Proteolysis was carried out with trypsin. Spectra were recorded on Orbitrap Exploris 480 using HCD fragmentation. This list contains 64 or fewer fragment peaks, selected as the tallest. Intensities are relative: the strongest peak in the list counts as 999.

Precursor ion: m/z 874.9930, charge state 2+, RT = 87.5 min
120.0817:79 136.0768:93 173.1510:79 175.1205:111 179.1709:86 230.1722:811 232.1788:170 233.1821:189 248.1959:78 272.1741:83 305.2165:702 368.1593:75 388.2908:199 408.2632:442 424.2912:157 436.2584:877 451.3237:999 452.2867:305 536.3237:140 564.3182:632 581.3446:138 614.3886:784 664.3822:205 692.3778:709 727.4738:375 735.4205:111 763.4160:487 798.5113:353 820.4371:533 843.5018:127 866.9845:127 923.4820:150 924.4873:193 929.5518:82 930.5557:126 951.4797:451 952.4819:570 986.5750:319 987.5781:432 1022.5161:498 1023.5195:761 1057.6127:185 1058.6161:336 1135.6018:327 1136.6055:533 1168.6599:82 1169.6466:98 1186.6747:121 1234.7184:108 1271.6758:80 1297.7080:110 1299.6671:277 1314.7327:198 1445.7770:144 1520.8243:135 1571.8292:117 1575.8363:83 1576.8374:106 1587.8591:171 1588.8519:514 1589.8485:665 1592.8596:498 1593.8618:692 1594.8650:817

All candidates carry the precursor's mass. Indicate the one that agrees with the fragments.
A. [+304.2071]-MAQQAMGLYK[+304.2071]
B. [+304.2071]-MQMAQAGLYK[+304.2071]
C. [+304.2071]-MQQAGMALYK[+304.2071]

Chosen: C ([+304.2071]-MQQAGMALYK[+304.2071]). Matching the b and y ions to the spectrum gives 8 for A, 7 for B and 15 for C.

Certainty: almost certain
Assignments: 451.3237 y1; 436.2584 b1; 614.3886 y2; 692.3778 b3; 305.2165 intact tag; 564.3182 b2; 820.4371 b5; 1022.5161 b7; 763.4160 b4; 951.4797 b6; 408.2632 a1; 727.4738 y3; 798.5113 y4; 1135.6018 b8; 986.5750 y6; 664.3822 a3; 1057.6127 y7; 923.4820 a6; 536.3237 a2; 735.4205 a4; 136.0768 imm(Y); 929.5518 y5